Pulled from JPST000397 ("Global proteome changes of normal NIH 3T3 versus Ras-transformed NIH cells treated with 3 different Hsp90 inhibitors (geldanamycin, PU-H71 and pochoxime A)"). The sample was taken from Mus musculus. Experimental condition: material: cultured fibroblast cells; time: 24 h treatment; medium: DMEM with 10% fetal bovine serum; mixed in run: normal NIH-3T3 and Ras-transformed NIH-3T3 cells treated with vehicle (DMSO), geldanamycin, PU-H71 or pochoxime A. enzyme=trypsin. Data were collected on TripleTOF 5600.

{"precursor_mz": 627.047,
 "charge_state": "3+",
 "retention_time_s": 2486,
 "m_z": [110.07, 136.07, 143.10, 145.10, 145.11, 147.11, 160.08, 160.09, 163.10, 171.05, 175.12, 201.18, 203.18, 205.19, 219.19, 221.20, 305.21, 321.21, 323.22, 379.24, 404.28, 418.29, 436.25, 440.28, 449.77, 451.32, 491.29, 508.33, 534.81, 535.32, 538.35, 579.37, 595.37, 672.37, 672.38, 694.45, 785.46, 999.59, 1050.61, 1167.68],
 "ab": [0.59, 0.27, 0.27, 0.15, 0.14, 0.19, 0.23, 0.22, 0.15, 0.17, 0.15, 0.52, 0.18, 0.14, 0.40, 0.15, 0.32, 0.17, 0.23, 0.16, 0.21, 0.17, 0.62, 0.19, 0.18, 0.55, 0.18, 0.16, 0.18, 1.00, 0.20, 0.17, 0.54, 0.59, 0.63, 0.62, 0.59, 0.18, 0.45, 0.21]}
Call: (itraq8)-MVHILTSVVGSK(itraq8) 99%
Modifications: an iTRAQ 8-plex tag on the N-terminus and an iTRAQ 8-plex tag on K12
Molecular formula: C70[13C]14H147N21[15N]2O22S
Theoretical neutral mass: 1878.1222 Da
Explained intensity: 53%
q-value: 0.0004
Protein: Ataxin-2 (Atxn2, O70305)
Location: 238-249
Order not shown by the fragments: S7-V8
Peak identities:
451.32 → y(1)
538.35 → y(2)
595.37 → y(3)
694.45 → y(4)
491.29 → y(7)++
436.25 → b(1)
535.32 → b(2)
672.38 → b(3)
785.46 → b(4)
449.77 → b(5)++
999.59 → b(6)
534.81 → b(7)-H2O++
1167.68 → b(8)-H2O
110.07 → immonium H
305.21 → tag ion